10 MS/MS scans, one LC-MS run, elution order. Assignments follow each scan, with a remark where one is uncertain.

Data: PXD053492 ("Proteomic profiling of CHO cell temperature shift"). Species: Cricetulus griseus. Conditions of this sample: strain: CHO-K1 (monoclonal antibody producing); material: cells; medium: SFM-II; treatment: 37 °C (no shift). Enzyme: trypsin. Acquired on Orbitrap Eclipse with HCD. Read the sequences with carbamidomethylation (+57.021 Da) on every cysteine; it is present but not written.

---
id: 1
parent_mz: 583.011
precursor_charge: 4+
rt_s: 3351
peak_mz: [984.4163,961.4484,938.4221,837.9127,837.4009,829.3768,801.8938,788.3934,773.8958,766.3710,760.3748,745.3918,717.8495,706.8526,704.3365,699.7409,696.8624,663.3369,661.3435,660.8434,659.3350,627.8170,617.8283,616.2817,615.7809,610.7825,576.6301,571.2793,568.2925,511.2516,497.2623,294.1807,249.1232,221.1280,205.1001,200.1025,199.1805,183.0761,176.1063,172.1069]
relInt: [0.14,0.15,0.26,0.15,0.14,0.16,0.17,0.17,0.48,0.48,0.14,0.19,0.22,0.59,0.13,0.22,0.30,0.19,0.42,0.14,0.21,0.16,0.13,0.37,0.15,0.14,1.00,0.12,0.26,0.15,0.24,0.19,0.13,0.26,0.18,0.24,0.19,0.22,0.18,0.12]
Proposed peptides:
- FTMDCAAPTIHVYEHHENR with an M+1 precursor [high]
Chemical formula: C100H146N30O31S2
Calculated monoisotopic mass: 2327.0212 Da
Peak identities: 221.1280 = a2 | 249.1232 = b2 | 511.2516 = y12^3 | 610.7825 = y9^2 | 717.8495 = y11^2 | 766.3710 = y12^2 | 801.8938 = y13^2 | 837.4009 = y14^2 | 984.4163 = y7

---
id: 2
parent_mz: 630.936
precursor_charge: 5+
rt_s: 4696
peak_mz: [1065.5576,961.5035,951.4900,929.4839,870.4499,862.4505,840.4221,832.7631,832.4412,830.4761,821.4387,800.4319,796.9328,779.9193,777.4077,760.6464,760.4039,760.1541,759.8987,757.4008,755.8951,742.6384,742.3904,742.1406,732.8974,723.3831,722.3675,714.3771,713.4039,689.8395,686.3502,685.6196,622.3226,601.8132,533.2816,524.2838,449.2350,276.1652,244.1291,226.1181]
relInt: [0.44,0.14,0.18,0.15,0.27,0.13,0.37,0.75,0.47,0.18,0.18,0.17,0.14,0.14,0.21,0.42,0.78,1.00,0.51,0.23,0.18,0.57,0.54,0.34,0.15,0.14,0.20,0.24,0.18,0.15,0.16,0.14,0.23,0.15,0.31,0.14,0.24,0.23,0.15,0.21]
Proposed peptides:
- IALDKNPETRPSAAQLLEHPFVSSVTSNK with an M+1 precursor [high]
Chemical formula: C138H225N39O45
Calculated monoisotopic mass: 3148.6517 Da
Peak identities: 244.1291 = y2-NH3 | 449.2350 = y4 | 524.2838 = y10-H2O^2 | 533.2816 = y10^2 | 601.8132 = y11^2 | 722.3675 = y7 | 723.3831 = y20^3 | 732.8974 = b14^2 | 796.9328 = b15^2 | 821.4387 = y8 | 832.4412 = y23^3 | 870.4499 = y24^3 | 951.4900 = y26^3 | 1065.5576 = y10

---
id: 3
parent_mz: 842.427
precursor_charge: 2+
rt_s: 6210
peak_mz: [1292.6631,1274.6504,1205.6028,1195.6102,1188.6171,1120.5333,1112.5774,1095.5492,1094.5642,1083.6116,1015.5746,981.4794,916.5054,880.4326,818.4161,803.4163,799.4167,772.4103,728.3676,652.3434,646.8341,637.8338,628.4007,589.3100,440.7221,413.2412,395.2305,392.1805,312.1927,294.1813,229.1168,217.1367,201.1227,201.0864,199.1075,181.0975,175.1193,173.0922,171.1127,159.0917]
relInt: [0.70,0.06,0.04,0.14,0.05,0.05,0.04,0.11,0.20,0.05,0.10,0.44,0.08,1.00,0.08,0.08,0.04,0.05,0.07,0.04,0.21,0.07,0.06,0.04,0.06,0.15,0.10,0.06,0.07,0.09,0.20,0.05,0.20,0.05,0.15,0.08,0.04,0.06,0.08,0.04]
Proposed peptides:
- DLYPTLTPMATAYAR [very high]
Chemical formula: C76H118N18O23S
Calculated monoisotopic mass: 1682.8338 Da
Protein match: Bifunctional purine biosynthesis protein ATIC (Atic, G3I1V4)
Location: 291-305
Cleavage: one end was not made by the enzyme
Peak identities: 171.1127 = internal PT-CO | 173.0922 = internal AT | 175.1193 = y1 | 181.0975 = internal PT-H2O | 199.1075 = internal PT | 201.1227 = a2 | 229.1168 = b2 | 294.1813 = internal PTL-H2O | 312.1927 = internal PTL | 392.1805 = b3 | 413.2412 = internal PTLT | 440.7221 = y8^2 | 589.3100 = y11-H2O^2 | 637.8338 = y12-H2O^2 | 646.8341 = y12^2 | 652.3434 = y6 | 728.3676 = y13^2 | 880.4326 = y8 | 981.4794 = y9 | 1094.5642 = y10 | 1195.6102 = y11 | 1274.6504 = y12-H2O | 1292.6631 = y12

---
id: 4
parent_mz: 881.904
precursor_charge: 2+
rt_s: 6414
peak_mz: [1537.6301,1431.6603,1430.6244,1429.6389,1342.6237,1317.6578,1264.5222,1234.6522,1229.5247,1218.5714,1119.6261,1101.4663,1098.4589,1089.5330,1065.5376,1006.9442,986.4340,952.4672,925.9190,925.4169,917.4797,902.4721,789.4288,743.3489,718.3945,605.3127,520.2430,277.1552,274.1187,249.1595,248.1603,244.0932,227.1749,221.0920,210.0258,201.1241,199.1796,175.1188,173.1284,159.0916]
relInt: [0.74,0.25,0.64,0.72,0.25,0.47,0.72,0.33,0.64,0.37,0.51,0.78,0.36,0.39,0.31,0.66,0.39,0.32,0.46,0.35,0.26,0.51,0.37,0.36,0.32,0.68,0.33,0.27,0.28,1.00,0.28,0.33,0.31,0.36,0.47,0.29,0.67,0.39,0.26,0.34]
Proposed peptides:
- CGEVVEHLEESTAFR [high]
Chemical formula: C74H115N21O27S
Calculated monoisotopic mass: 1761.7992 Da
Cleavage: one end was not made by the enzyme
Peak identities: 175.1188 = y1 | 952.4672 = y8 | 1089.5330 = y9 | 1218.5714 = y10 | 1317.6578 = y11

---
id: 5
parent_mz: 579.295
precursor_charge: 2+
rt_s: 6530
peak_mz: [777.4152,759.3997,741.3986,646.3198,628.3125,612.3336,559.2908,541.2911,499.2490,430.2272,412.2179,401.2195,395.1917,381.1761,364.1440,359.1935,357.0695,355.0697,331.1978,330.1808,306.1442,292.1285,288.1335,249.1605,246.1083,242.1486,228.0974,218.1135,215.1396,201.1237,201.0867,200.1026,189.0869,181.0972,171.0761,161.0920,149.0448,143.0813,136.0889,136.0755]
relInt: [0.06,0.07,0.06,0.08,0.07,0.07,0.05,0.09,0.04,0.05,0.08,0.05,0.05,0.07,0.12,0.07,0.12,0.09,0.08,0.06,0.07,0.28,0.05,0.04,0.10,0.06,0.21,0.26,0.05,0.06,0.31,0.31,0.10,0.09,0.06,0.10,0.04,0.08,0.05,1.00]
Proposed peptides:
- STGLAFSLYQA [very high]
Chemical formula: C53H80N12O17
Calculated monoisotopic mass: 1156.5764 Da
Cleavage: one end was not made by the enzyme
Peak identities: 136.0755 = imm Y | 161.0920 = a2 | 171.0761 = b2-H2O | 189.0869 = b2 | 200.1026 = y2-H2O | 201.0867 = y2-NH3 | 201.1237 = internal SL | 218.1135 = y2 | 228.0974 = b3-H2O | 242.1486 = internal GLA | 246.1083 = b3 | 288.1335 = internal AFS-H2O | 292.1285 = internal YQ | 306.1442 = internal AFS | 331.1978 = a4 | 359.1935 = b4 | 381.1761 = y3 | 412.2179 = b5-H2O | 430.2272 = b5 | 559.2908 = b6-H2O | 646.3198 = b7-H2O | 759.3997 = b8-H2O | 777.4152 = b8

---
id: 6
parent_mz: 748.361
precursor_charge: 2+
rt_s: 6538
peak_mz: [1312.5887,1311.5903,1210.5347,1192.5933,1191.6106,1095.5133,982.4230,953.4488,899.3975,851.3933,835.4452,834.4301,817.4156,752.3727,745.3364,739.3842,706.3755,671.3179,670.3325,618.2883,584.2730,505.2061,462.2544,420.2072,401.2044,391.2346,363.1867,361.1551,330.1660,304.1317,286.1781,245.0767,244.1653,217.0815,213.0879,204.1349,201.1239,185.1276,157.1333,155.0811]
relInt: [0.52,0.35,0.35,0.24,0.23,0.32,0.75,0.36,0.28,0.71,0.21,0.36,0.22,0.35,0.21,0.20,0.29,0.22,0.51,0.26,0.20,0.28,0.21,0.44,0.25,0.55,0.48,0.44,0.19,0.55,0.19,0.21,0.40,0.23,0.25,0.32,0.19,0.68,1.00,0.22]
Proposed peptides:
- ALTDLMNW[Dioxidation]VSEGK [high]
Chemical formula: C64H102N16O23S
Calculated monoisotopic mass: 1494.7024 Da
Peak identities: 157.1333 = a2 | 185.1276 = b2 | 204.1349 = y2 | 286.1781 = b3 | 330.1660 = internal LTD | 401.2044 = b4 | 420.2072 = y4 | 851.3933 = y7 | 982.4230 = y8 | 1095.5133 = y9 | 1210.5347 = y10 | 1311.5903 = y11 | 1312.5887 = y11 isotope

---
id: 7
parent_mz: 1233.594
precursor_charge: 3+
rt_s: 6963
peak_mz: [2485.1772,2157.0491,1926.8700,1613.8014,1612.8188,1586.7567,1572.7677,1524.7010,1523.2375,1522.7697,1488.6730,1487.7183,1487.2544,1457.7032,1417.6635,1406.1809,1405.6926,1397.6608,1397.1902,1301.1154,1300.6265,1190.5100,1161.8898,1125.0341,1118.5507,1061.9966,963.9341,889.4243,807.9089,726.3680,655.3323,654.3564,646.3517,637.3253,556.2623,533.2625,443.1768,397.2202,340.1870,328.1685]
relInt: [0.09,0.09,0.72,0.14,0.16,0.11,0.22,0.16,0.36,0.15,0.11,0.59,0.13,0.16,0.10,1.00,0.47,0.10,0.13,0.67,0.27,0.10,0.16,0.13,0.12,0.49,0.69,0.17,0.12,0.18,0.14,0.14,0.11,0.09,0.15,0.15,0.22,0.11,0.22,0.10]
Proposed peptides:
- DTPELVAYPLPQASSSYMHGGSPSGSVVMVSGLHQL [low]
Peak identities: 340.1870 = internal PEL | 397.2202 = y3 | 443.1768 = b4 | 556.2623 = b5 | 637.3253 = b6-H2O | 654.3564 = y6 | 655.3323 = b6 | 726.3680 = b7 | 889.4243 = b8 | 1300.6265 = y26^2 | 1397.1902 = y28-NH3^2 | 1405.6926 = y28^2 | 1523.2375 = b30^2 | 1586.7567 = b32-NH3^2 | 2485.1772 = y25-H2O

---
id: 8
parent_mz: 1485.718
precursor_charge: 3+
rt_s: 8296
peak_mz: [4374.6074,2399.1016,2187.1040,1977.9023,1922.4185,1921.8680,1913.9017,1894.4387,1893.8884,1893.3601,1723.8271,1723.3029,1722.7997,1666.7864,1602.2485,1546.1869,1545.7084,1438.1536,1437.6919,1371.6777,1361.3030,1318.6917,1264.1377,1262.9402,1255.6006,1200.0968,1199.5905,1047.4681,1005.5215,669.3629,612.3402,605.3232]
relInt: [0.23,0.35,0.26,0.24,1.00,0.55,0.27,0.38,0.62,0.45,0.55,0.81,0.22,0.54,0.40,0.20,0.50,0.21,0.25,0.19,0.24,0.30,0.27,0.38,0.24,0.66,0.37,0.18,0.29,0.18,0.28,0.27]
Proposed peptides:
- EIIQQGPGWLELSEMTDQ[Deamidated]PDYDLETFVNKAESALTQQTK with an M+1 precursor [high]
Chemical formula: C195H301N47O70S
Calculated monoisotopic mass: 4453.1159 Da
Protein match: Kinesin-like protein KIF2C (KIF2C, P70096)
Location: 647-685
Peak identities: 605.3232 = y5 | 612.3402 = b5 | 669.3629 = b6 | 1005.5215 = y9 | 1199.5905 = y21^2 | 1200.0968 = y21^2 isotope | 1255.6006 = y22-NH3^2 | 1264.1377 = y22^2 | 1318.6917 = y12 | 1437.6919 = y25^2 | 1545.7084 = y27^2 | 1602.2485 = y28^2 | 1666.7864 = y29^2 | 1723.3029 = y30^2 | 1893.3601 = y33^2 | 1921.8680 = y34^2

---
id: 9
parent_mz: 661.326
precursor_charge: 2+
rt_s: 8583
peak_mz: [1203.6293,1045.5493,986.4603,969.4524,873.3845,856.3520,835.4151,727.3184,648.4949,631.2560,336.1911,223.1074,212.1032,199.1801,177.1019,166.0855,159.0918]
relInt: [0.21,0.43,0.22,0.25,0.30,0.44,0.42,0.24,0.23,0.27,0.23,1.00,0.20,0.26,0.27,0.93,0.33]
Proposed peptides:
- NAAENMLEILGF [high]
Chemical formula: C58H92N14O19S
Calculated monoisotopic mass: 1320.6384 Da
Protein match: Double-stranded RNA-binding protein Staufen homolog 1 (Stau1, A0A8C2M1P2)
Location: 261-272
Cleavage: one end was not made by the enzyme
Peak identities: 166.0855 = y1 | 223.1074 = y2 | 336.1911 = y3 | 631.2560 = b6 | 856.3520 = b8-NH3 | 873.3845 = b8 | 986.4603 = b9

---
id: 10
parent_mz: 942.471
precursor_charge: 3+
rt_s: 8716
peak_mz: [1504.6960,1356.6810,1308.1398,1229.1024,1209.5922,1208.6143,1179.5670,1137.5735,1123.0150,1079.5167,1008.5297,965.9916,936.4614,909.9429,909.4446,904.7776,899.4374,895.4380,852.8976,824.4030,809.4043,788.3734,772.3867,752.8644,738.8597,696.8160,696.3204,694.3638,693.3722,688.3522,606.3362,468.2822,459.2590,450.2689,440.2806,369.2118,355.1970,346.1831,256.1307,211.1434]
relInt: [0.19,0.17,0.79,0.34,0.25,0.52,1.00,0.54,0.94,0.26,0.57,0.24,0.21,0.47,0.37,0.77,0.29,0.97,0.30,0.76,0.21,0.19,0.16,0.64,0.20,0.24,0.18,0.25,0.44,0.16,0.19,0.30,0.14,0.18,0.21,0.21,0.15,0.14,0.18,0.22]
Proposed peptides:
- IPGTVLSQEEVEAELAELAMSFLGNR, carrying a sodium ion in place of a proton (+21.982 Da) at an undetermined site [high]
Peak identities: 211.1434 = b2 | 256.1307 = internal PGT | 346.1831 = y3 | 355.1970 = internal PGTV | 369.2118 = b4 | 450.2689 = b5-H2O | 459.2590 = y4 | 468.2822 = b5 | 606.3362 = y5 | 693.3722 = y6 | 772.3867 = y14^2 | 824.4030 = y7 | 895.4380 = y8 | 904.7776 = y25^3 | 936.4614 = precursor-H2O^3 | 1008.5297 = y9 | 1079.5167 = y19^2 | 1123.0150 = y20^2 | 1137.5735 = y10 | 1179.5670 = y21^2 | 1208.6143 = y11 | 1229.1024 = y22^2 | 1308.1398 = y24^2 | 1356.6810 = y25^2 | 1504.6960 = b14